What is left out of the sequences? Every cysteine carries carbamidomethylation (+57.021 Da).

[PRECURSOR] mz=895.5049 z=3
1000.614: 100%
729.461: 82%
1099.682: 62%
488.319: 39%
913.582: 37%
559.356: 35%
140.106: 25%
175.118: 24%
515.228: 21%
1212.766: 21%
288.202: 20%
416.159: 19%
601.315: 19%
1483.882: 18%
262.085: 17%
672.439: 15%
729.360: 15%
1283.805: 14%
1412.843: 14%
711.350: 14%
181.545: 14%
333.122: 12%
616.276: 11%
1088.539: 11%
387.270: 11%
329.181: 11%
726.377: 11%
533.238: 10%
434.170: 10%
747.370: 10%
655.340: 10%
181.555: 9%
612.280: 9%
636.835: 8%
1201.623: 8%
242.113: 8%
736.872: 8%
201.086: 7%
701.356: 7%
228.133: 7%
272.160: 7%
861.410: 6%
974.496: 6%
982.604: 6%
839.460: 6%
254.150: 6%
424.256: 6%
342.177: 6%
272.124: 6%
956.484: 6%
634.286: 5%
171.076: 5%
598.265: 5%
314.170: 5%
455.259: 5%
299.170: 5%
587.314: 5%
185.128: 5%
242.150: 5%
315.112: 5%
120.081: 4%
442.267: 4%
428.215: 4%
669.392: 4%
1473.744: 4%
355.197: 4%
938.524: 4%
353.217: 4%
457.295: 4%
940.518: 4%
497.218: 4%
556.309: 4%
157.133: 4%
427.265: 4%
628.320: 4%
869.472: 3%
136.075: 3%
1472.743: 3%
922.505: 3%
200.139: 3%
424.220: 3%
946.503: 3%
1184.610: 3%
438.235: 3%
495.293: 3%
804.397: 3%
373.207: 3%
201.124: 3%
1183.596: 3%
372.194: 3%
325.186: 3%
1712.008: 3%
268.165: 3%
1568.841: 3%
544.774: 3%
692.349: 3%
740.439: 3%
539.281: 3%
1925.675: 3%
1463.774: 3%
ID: TCATVTIGGINIAEALVSK(+56.03)GLATVIR [0.90]
Mods: propionylation on K19
Elemental formula: C117H206N32O37S
Calculated monoisotopic mass: 2683.4942 Da
Error: -0.5 ppm
Matched intensity: 74%
From protein: Staphylococcal nuclease domain-containing protein 1 (SND1, Q7KZF4)
Location: 439-464
Organism: Homo sapiens
Matched peaks:
m/z 157.13: internal-IA-CO
m/z 175.12: y1
m/z 185.13: internal-IA
m/z 200.14: internal-IN-CO
m/z 201.09: internal-AE
m/z 201.12: internal-TV
m/z 228.13: internal-IN
m/z 242.15: internal-K(+56.03)G
m/z 254.15: internal-SK(+56.03)-H2O
m/z 262.09: b2
m/z 272.12: internal-AEA
m/z 272.16: internal-SK(+56.03)
m/z 288.20: y2
m/z 299.17: internal-NIA
m/z 314.17: internal-IAE
m/z 315.11: b3-H2O
m/z 329.18: internal-SK(+56.03)G
m/z 333.12: b3
m/z 342.18: internal-GGIN
m/z 373.21: internal-ATVT
m/z 387.27: y3
m/z 416.16: b4-H2O
m/z 428.22: internal-NIAE
m/z 434.17: b4
m/z 442.27: internal-SK(+56.03)GL
m/z 457.30: y8++
m/z 488.32: y4
m/z 515.23: b5-H2O
m/z 533.24: b5
m/z 559.36: y5
m/z 616.28: b6-H2O
m/z 634.29: b6
m/z 672.44: y6
m/z 729.36: b7-H2O
m/z 729.46: y7
m/z 747.37: b7
m/z 804.40: b8
m/z 861.41: b9
m/z 913.58: y8
m/z 946.50: a10
m/z 956.48: b10-H2O
m/z 974.50: b10
m/z 982.60: y9-H2O
m/z 1000.61: y9
m/z 1088.54: b11
m/z 1099.68: y10
m/z 1201.62: b12
m/z 1212.77: y11
m/z 1283.81: y12
m/z 1412.84: y13
m/z 1472.74: b15
m/z 1473.74: b15 M+1
m/z 1483.88: y14

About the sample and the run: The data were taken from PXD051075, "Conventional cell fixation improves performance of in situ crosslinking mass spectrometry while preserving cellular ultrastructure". Organisms in this study: Escherichia coli and Homo sapiens. Recorded for this sample: strain: A549; material: cells; treatment: 4% formaldehyde fixation; dose: 1 mM labeling reagent; time: 30 min labeling; medium: Ham's F-12K with 10% FBS. The peptides result from digestion with trypsin. Acquired on Orbitrap Eclipse with HCD.